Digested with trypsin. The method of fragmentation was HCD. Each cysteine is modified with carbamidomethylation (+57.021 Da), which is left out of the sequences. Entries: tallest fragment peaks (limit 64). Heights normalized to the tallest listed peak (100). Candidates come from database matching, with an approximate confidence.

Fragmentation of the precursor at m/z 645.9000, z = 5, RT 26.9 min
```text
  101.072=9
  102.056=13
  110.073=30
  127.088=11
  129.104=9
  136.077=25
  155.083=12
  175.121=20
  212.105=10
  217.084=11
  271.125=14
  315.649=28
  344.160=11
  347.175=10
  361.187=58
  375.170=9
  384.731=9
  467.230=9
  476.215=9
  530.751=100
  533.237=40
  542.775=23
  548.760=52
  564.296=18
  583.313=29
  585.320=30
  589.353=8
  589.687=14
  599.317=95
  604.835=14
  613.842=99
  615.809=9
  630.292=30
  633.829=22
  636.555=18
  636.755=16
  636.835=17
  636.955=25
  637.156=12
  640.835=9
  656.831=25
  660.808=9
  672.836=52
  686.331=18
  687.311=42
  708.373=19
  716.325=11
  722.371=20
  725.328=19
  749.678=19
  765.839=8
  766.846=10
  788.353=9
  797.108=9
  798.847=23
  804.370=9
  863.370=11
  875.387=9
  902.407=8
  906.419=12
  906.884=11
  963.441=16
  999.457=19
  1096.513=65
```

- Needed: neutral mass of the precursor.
  Result 3224.464 Da; calc: (m/z − 1.00728) × 5.

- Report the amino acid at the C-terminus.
  Arginine, symbol R.

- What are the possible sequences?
  MRPGTGAERGGLMVSEM[Oxidation]ESHPPSQGPGDGER (95%)

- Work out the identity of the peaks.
  imm. Q 101.072
imm. E 102.056
imm. H 110.073
y1 175.121
int GPG 212.105
b2-NH3 271.125
y6^2 315.649
y7^2 344.160
y3 361.187
int PPSQG 467.230
y4 476.215
y5 533.237
y11^2 548.760
y6 630.292
y13^2 660.808
y7 687.311
y14-H2O^2 716.325
y14^2 725.328
y15-CH4SO^2 766.846
y15^2 798.847
b23^3 804.370
y16^2 863.370
y9 902.407
y17^2 906.884
y10 999.457
y11 1096.513

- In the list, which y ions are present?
  y1, y3, y4, y5, y6, y7, y9, y10, y11, y13, y14, y15, y16 and y17.

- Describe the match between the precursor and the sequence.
  Calc. m/z 645.8952, error +7.4 ppm.